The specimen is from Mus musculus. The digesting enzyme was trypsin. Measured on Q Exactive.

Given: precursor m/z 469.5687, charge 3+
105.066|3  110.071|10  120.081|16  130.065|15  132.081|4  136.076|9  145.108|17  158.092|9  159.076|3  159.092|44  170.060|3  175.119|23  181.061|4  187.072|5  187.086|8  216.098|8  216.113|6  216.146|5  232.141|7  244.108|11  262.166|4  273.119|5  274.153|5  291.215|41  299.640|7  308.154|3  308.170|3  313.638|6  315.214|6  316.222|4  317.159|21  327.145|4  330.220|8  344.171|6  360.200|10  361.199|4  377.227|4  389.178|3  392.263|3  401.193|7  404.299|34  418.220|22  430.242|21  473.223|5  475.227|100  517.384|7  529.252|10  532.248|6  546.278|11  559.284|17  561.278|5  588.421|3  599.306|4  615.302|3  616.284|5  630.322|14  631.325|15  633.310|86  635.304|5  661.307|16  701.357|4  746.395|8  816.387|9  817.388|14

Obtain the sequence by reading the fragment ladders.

The 3+ precursor ion, m/z 469.5687, has neutral mass 1405.684 Da.

Starting from water plus a proton (19.018), the y series reads from the C-terminus:
y1 175.119: +156.101 = R
y2 361.199: +186.080 = W
y3 418.220: +57.021 = G
y4 546.278: +128.058 = Q
y5 633.310: +87.032 = S
y6 746.395: +113.085 = L/I
Beyond the last y ion, up to the whole peptide (MH+): 660.30 = an unassigned stretch

Series: b; read from: N-terminus; start: a proton (1.007):
b1 232.141: +231.134 = S with the terminal +144.10
b2 360.200: +128.059 = Q
b3 475.227: +115.027 = D
b4 661.307: +186.080 = W

The sequence assigned to this spectrum is [+144.1021]-SQDWISQGWR, and its computed mass is 1405.686 Da. Caveat: nothing in these steps tells L from I.

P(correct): 0.99
Fragment ions: 175.119: y1, 361.199: y2, 418.220: y3, 546.278: y4, 633.310: y5, 317.159: y5^2, 746.395: y6, 232.141: b1, 360.200: b2, 475.227: b3, 661.307: b4, 158.092: y1-NH3, 344.171: y2-NH3, 401.193: y3-NH3, 529.252: y4-NH3, 615.302: y5-H2O, 616.284: y5-NH3, 308.154: y5-H2O^2, 216.098: int. SQ, 216.113: int. GW-CO, 244.108: int. GW, 273.119: int. SQG, 159.092: imm W, 145.108: tag ion